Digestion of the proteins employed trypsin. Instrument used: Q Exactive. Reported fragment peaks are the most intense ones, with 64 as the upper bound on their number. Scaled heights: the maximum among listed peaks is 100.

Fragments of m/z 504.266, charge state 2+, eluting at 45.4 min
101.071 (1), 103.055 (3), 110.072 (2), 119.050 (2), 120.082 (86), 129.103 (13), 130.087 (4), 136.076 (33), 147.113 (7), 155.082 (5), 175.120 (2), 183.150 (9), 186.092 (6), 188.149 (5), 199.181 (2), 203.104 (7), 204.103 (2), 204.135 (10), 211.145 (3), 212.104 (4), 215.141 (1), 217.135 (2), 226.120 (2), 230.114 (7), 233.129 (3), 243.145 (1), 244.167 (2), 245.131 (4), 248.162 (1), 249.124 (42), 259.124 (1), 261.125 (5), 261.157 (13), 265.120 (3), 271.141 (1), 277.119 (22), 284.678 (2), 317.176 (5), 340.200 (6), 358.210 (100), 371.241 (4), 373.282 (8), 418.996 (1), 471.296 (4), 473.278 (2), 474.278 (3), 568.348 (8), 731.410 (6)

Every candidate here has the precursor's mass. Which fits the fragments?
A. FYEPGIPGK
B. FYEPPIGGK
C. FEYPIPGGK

Option C: FEYPIPGGK. The number of matched b and y ions is 5 for A, 6 for B and 9 for C.

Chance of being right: 0.99
Fragment assignments:
- y(4), 358.210
- imm F, 120.082
- a(2), 249.124
- imm Y, 136.076
- b(2), 277.119
- y(3), 261.157
- y(1)-H2O, 129.103
- y(2), 204.135
- internal PI-CO, 183.150
- y(6), 568.348
- y(1), 147.113
- y(4)-H2O, 340.200
- y(7), 731.410
- internal PG, 155.082
- internal YP, 261.125
- internal PGG, 212.104
- y(5), 471.296
- y(1)-NH3, 130.087
- internal PI, 211.145
- internal YP-CO, 233.129
- y(6)^2, 284.678
- y(3)-H2O, 243.145